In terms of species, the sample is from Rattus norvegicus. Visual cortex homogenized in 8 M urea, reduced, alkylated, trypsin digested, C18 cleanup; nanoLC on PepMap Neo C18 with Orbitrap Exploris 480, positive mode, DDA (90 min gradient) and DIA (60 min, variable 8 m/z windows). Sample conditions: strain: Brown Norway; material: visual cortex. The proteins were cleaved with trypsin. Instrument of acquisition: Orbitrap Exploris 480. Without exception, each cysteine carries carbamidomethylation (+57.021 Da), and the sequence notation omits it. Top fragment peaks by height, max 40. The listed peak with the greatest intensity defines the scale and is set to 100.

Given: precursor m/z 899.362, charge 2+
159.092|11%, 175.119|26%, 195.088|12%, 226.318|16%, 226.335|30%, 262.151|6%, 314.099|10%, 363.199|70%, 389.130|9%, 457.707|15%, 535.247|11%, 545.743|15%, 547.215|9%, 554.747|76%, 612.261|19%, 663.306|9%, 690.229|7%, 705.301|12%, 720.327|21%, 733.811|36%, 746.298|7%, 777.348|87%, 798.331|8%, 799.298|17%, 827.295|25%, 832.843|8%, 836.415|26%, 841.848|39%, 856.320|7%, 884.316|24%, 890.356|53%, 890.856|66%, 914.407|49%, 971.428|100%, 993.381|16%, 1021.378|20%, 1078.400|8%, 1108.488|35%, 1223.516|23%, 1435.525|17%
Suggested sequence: DSEGWDHGHGGGAGDTSR
Confidence: 99%
Molecular formula: C71H100N26O30 | Calculated monoisotopic mass: 1796.7099 Da | Bond coverage: 15 of 17 | Source protein: Rabphilin-3A (Rph3a, P47709) | Location: 244-261 | Protein's organism: Rattus norvegicus | Measured neutral mass: 1796.709 Da | Residues the ladder does not order: G12-A13, G14-D15
Peak assignments: 971.428 is y11; 777.348 is y9; 554.747 is y12(2+); 363.199 is y3; 890.856 is p-NH3(2+); 890.356 is p-H2O(2+); 914.407 is y10; 841.848 is y17(2+); 733.811 is y15(2+); 1108.488 is y12; 175.119 is y1; 827.295 is b7; 884.316 is b8; 1223.516 is y13; 720.327 is y8; 1021.378 is b9; 612.261 is y13(2+); 1435.525 is b15; 799.298 is a7; 993.381 is a9; 457.707 is y10(2+); 545.743 is y12-H2O(2+); 195.088 is internal-HG; 705.301 is y14(2+); 535.247 is y5; 159.092 is Imm-W; 314.099 is b3-H2O; 663.306 is y7; 389.130 is b4; 832.843 is y17-H2O(2+); 798.331 is y16(2+); 1078.400 is b10; 856.320 is a8; 262.151 is y2